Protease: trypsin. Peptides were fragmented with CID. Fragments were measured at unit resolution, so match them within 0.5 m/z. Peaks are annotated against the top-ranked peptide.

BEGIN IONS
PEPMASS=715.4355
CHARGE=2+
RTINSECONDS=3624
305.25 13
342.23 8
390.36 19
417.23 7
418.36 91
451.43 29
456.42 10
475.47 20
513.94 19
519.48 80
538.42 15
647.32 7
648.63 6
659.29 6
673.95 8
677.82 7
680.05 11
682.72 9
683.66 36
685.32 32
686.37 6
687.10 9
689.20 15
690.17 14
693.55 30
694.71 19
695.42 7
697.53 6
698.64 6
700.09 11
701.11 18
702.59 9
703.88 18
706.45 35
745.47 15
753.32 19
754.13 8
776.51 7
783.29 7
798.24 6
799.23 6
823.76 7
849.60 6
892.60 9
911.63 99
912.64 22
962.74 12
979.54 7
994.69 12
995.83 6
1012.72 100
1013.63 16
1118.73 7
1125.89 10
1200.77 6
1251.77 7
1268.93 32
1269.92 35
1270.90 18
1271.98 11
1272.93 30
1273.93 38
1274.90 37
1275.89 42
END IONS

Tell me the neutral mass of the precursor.
1428.856 Da; that is (m/z − 1.00728) times 2.

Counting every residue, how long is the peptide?
7 amino acid residues.

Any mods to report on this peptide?
Yes: a TMTpro tag on the N-terminus and a TMTpro tag on K7.

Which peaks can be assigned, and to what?
y(6)	1012.72
y(5)	911.63
b(1)	418.36
b(2)	519.48
prec-H2O(2+)	706.45
y(3)	685.32
y(1)	451.43
y(5)+i	912.64
a(1)	390.36
y(6)+i	1013.63
y(2)	538.42
b(4)	745.47
y(6)-H2O	994.69
y(5)(2+)	456.42
b(5)	892.60
b(6)	979.54
y(3)+i	686.37
y(6)-H2O+i	995.83

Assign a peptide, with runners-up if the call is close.
(+304.21)-ITPEFSK(+304.21)
ID confidence: fairly high, 95%
Alternative assignments: none close

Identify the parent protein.
E3 ubiquitin-protein ligase RNF220 (RNF220, Q5VTB9), residues 445 to 451.